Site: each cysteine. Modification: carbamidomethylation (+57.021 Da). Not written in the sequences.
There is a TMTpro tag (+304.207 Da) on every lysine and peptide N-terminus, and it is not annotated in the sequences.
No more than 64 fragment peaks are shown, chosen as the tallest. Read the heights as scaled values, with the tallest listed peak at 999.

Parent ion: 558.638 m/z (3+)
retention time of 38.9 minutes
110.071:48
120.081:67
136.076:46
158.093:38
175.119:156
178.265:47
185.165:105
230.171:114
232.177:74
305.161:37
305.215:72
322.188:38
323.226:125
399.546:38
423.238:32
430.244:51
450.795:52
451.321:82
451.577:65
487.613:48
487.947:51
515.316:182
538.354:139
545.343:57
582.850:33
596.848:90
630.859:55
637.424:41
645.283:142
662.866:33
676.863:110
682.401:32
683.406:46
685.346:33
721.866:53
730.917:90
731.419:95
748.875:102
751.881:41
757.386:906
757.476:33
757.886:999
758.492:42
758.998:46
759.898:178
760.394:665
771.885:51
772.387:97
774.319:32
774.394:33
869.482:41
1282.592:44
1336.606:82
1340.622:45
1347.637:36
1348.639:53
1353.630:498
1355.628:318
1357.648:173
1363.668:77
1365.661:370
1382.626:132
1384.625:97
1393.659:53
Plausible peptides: {"YKEYCFR": "strong"}
Modifications: only the fixed ones
Molecular formula: C65[13C]14H118N14[15N]4O19S
Theoretical neutral mass: 1672.8892 Da
Matched intensity: 14%
Backbone bonds with an ion: 5 of 6
Organism: Mus musculus
Labelled peaks:
120.081  immonium F
136.076  immonium Y
158.093  y1-NH3
175.119  y1
305.161  y2-NH3
305.215  tag ion
322.188  y2
450.795  b2++
515.316  b3++
596.848  b4++
645.283  y4
676.863  b5++
774.319  y5

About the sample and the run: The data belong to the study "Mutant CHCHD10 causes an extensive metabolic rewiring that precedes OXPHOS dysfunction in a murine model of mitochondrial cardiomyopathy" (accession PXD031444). This one is from Mus musculus. Proteins were digested with trypsin. The mass spectrometer used was Orbitrap Fusion Lumos, with HCD as the fragmentation method.